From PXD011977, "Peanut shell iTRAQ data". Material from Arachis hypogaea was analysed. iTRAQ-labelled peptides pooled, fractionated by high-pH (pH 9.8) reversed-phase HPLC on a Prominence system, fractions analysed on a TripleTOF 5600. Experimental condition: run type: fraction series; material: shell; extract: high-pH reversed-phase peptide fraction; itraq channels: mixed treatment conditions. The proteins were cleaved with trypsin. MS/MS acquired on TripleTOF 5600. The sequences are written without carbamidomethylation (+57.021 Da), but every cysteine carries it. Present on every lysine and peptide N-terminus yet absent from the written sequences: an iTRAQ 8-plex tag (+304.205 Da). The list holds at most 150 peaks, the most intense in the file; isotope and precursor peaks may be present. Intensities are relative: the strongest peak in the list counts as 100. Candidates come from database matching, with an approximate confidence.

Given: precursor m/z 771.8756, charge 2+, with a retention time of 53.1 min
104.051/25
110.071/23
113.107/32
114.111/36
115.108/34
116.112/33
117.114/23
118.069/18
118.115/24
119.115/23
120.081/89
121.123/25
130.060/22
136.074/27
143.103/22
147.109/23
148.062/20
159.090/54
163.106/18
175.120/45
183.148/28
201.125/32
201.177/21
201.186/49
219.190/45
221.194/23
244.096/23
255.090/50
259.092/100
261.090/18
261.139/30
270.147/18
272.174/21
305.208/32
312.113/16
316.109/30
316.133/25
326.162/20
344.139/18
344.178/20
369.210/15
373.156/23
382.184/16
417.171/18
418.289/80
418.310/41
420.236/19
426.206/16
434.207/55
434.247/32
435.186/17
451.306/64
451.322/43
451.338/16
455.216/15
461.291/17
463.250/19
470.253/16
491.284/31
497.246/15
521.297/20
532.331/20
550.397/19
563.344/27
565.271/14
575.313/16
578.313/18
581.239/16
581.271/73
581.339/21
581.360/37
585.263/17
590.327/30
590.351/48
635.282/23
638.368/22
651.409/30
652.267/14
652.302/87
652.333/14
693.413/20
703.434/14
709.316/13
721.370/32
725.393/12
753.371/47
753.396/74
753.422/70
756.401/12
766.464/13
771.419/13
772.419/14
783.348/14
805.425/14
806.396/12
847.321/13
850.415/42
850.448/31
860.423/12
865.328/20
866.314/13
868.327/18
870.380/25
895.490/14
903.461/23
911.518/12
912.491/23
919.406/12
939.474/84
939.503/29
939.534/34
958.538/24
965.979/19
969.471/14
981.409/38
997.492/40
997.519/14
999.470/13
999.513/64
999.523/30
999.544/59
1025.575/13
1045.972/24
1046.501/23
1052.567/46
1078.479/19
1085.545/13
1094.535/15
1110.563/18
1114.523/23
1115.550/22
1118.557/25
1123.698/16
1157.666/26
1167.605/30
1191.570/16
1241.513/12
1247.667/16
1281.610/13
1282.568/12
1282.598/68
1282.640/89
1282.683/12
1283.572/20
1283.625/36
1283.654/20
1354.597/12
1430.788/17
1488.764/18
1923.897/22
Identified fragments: y(1) +E at 148.062, y(2) +I at 261.139, b(1) +I at 418.289, b(2) +Y at 581.360, b(3) +G at 638.368, b(4) +D at 753.396, b(5) +W at 939.474, b(6) +I at 1052.567, b(7) +D at 1167.605, b(8) +D at 1282.640, b(2)-H2O at 563.344, imm(Y) at 136.074, imm(W) at 159.090, reporter at 113.107, reporter at 114.111, reporter at 115.108, reporter at 116.112, reporter at 117.114, reporter at 118.115, reporter at 119.115
Suggested sequence: IYGDWIDDIE (0.99)
Calculated monoisotopic mass: 1541.7556 Da
Matched intensity: 20%
Protein: C3H1-type domain-containing protein (Ahy_Scaffold1g107432, A0A444WVS8)
Protein positions: 367-376
Protein's organism: Arachis hypogaea
Precursor neutral mass: 1541.737 Da